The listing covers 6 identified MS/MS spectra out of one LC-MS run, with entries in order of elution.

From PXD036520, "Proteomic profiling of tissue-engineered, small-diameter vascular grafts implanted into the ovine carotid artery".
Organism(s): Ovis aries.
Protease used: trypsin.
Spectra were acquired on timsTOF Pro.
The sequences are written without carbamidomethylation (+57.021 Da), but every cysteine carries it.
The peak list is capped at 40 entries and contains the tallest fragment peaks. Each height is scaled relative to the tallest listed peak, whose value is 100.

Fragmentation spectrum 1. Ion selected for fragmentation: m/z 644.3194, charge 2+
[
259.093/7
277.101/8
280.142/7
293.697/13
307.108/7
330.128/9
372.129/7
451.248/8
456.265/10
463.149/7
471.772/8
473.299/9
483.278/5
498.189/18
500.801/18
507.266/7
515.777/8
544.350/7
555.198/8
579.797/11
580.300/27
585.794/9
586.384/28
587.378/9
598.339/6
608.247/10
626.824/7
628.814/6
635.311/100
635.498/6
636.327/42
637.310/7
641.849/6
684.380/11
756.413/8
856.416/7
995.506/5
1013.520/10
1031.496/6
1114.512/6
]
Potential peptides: {"EQEEADIAARR": "99%"}
Theoretical neutral mass: 1286.6215 Da
Peak assignments:
parent-18^2+: 635.311
y(5): 586.384
b(4)-18: 498.189
y(5)^2+: 293.697
y(10)^2+: 579.797
y(6)-17: 684.380
y(9)-17: 1013.520
y(4)-17: 456.265
y(4): 473.299
y(8)^2+: 451.248
y(9)^2+: 515.777
y(9)-17^2+: 507.266
int(EE): 259.093

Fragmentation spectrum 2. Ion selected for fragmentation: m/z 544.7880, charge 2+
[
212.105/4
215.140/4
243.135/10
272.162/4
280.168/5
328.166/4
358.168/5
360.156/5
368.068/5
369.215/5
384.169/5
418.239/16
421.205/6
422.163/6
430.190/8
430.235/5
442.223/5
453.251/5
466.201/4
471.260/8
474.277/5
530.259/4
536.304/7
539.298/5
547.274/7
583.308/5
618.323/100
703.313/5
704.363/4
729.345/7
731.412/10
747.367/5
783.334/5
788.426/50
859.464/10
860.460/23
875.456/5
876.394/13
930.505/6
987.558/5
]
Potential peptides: {"TGAAGIAEATAR": "99%"}
Theoretical neutral mass: 1087.5622 Da
Peak assignments:
y(6): 618.323
y(8): 788.426
y(4): 418.239
y(9): 859.464
y(7): 731.412
b(6): 471.260
y(5): 547.274
y(10): 930.505
b(5): 358.168
y(9)^2+: 430.235
b(6)-18: 453.251
y(5)-17: 530.259
b(3)-18: 212.105

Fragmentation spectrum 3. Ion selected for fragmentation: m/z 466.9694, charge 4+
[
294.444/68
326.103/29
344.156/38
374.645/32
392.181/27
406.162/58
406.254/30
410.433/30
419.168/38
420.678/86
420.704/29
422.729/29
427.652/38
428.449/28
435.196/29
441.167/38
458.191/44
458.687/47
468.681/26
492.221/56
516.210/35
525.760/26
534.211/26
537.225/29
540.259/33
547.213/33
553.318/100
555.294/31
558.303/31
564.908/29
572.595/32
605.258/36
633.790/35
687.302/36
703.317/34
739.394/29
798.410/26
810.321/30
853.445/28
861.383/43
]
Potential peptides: {"NDGHYRGDPNWFMKK": "90%"}
Theoretical neutral mass: 1863.8475 Da
Peak assignments:
y(4): 553.318
b(8)^2+: 458.191
y(3): 406.254
y(5): 739.394
y(6): 853.445

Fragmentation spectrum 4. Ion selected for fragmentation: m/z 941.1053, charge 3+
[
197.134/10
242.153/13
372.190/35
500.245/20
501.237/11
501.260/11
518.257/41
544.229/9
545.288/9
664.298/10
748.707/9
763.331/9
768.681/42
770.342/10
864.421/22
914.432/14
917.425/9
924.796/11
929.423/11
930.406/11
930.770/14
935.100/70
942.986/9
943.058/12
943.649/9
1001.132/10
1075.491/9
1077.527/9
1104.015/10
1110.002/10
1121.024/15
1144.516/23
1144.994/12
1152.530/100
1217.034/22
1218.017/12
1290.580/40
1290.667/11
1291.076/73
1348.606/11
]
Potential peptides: {"QIFEPGLGM[+15.9949]EHCDTLNVSLQMGSNK": "90%"}
Theoretical neutral mass: 2820.2881 Da; Source protein: Calponin-1 (CNN1, Q7YRL2); Residues: 227-251
Peak assignments:
y(21)^2+: 1152.530
y(23)^2+ 13C: 1291.076
parent-18^3+: 935.100
b(4): 518.257
y(23)^2+: 1290.580
b(3)-17: 372.190
y(8): 864.421
y(22)^2+: 1217.034
b(4)-18: 500.245
b(2): 242.153
b(4)-17: 501.237
y(6): 664.298
y(20)^2+: 1104.015
y(10): 1077.527
y(19)^2+: 1075.491

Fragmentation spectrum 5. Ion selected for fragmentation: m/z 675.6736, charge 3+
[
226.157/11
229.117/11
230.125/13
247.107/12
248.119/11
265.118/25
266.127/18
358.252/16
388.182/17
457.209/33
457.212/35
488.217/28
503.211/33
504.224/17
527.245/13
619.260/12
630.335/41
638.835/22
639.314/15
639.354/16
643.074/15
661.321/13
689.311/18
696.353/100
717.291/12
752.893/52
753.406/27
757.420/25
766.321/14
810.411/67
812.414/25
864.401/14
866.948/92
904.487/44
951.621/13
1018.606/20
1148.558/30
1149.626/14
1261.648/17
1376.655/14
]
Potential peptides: {"EYLDIDQMIFDRELPK": "90%"}
Theoretical neutral mass: 2023.9925 Da
Peak assignments:
y(11)^2+: 696.353
y(14)^2+: 866.948
y(13)^2+: 810.411
y(12)^2+: 752.893
y(7): 904.487
b(4)-18: 503.211
int(IDQM): 488.217
y(6): 757.420
a(2): 265.118
y(10)^2+: 638.835
b(3)-18: 388.182
int(LD): 229.117
y(2)-18: 226.157

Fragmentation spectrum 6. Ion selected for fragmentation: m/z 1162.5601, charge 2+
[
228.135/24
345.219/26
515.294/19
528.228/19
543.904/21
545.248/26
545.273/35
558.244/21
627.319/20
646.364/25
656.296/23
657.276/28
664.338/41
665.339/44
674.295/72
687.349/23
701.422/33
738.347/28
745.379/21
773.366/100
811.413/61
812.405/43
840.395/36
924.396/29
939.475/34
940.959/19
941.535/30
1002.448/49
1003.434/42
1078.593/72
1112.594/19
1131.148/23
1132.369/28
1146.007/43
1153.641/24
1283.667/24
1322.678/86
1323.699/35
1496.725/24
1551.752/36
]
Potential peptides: {"VEESTQVGGDPFPAVFGDFLGR": "90%"}
Theoretical neutral mass: 2323.1121 Da
Peak assignments:
b(7): 773.366
y(12): 1322.678
b(6): 674.295
y(7): 811.413
b(10): 1002.448
y(6): 664.338
y(15): 1551.752
b(6)-17: 657.276
y(3): 345.219
b(6)-18: 656.296
b(5)-18: 528.228